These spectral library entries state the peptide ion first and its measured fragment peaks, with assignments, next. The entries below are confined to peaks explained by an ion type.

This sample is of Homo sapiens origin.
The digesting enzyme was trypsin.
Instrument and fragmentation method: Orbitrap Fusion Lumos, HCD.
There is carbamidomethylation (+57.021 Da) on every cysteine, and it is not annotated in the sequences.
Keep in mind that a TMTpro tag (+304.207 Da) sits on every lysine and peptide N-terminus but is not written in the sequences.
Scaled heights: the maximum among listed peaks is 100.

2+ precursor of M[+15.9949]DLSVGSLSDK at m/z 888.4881
picco 305.214: 6 [cleaved tag]
picco 451.320: 18 [y1]
picco 503.278: 7 [b2-CH4SO]
picco 566.346: 4 [y2]
picco 567.277: 5 [b2]
picco 653.379: 6 [y3]
picco 703.394: 5 [b4-CH4SO]
picco 802.462: 4 [b5-CH4SO]
picco 853.495: 4 [y5]
picco 856.490: 100 [p-CH4SO^2]
picco 879.482: 4 [p-H2O^2]
picco 879.973: 5 [p-NH3^2]
picco 910.516: 13 [y6]
picco 1009.585: 4 [y7]
picco 1096.616: 6 [y8]
picco 1209.700: 7 [y9]
picco 1261.660: 9 [b10-CH4SO]
picco 1325.654: 5 [b10]
Confidence: 99%

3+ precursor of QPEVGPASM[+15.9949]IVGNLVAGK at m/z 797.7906
picco 285.156: 21 [GNL internal]
picco 305.215: 14 [cleaved tag]
picco 387.756: 30 [y5-NH3^2]
picco 433.273: 73 [b1]
picco 451.320: 41 [y1]
picco 508.342: 89 [y2]
picco 579.378: 93 [y3]
picco 659.369: 31 [b3]
picco 678.447: 80 [y4]
picco 758.437: 78 [b4]
picco 774.505: 100 [y5-NH3]
picco 791.533: 13 [y5]
picco 815.459: 51 [b5]
picco 962.595: 23 [y7]
picco 983.548: 34 [b7]
picco 1157.721: 12 [y9-NH3]
picco 1217.625: 13 [b9]
Confidence: 99%

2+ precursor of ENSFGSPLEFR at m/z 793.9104
picco 175.119: 39 [y1]
picco 322.188: 100 [y2]
picco 340.187: 16 [PLE internal]
picco 434.258: 29 [b1]
picco 548.301: 17 [b2]
picco 635.333: 18 [b3]
picco 644.340: 18 [y5-NH3]
picco 661.367: 25 [y5]
picco 782.401: 17 [b4]
picco 784.906: 17 [p-H2O^2]
picco 785.399: 19 [p-NH3^2]
picco 805.420: 20 [y7]
picco 839.422: 18 [b5]
picco 908.444: 21 [b6-H2O]
picco 926.454: 60 [b6]
picco 952.488: 18 [y8]
picco 1039.521: 26 [y9]
picco 1153.563: 60 [y10]
picco 1265.632: 31 [b9]
Confidence: 99%